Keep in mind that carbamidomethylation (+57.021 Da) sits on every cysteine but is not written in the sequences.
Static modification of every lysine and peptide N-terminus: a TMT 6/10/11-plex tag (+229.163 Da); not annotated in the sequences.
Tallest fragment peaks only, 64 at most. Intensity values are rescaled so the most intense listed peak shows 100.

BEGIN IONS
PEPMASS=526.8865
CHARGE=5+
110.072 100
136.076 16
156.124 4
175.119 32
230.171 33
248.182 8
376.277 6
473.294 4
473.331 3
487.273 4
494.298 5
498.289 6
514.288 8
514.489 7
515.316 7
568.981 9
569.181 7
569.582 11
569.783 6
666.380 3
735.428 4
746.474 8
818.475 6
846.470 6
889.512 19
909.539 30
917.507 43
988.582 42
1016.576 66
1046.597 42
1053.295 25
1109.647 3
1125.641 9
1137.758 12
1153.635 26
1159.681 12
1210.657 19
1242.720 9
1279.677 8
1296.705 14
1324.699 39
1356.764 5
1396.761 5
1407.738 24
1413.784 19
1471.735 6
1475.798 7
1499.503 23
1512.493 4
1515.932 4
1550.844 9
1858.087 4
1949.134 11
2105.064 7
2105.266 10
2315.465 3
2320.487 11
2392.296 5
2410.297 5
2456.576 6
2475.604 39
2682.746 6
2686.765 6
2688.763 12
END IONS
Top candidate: ERPAYAVHGNM(ox)LHYVKDR
Est. probability: 99%
Theoretical neutral mass: 2629.3953 Da
Share of listed intensity explained: 70%
Backbone bonds with an ion: 12 of 17
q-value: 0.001
Protein match: Coatomer subunit alpha (COPA, P53621)
Location: 322-339
Measured neutral mass: 2629.396 Da
Order not fixed by the main ion series: E1-R2, P3-Y5, V15-D17
Matched peaks:
110.07: imm(H)
136.08: imm(Y)
175.12: y_1
230.17: intact tag
473.29: internal KD
498.29: b_2-NH3
515.32: b_2
666.38: b_4-NH3
735.43: internal YVKD
746.47: y_4
818.48: a_5
846.47: b_5
889.51: a_6
909.54: y_5
917.51: b_6
988.58: a_7
1016.58: b_7
1046.60: y_6
1125.64: a_8
1153.64: b_8
1159.68: y_7
1210.66: b_9
1242.72: y_8-CH4SO
1296.71: a_10
1324.70: b_10
1356.76: y_9-CH4SO
1407.74: b_11-CH4SO
1413.78: y_10-CH4SO
1471.74: b_11
1550.84: y_11-CH4SO
2392.30: b_17-CH4SO

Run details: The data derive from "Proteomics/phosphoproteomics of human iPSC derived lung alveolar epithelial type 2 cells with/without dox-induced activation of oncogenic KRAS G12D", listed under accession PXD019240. Material from Homo sapiens was analysed. Sample details: strain: iPSC line with NKX2-1 GFP and SFTPC tdTomato reporters; material: iPSC-derived alveolar epithelial type 2 cells; genotype: doxycycline-inducible KRAS G12D in AAVS1; extract: whole proteome; tmt mix: doxycycline vs vehicle. The proteins were cleaved with trypsin. Instrument = Q Exactive HF-X. Fragment peaks have been charge-reduced to 1+ wherever their charge could be determined.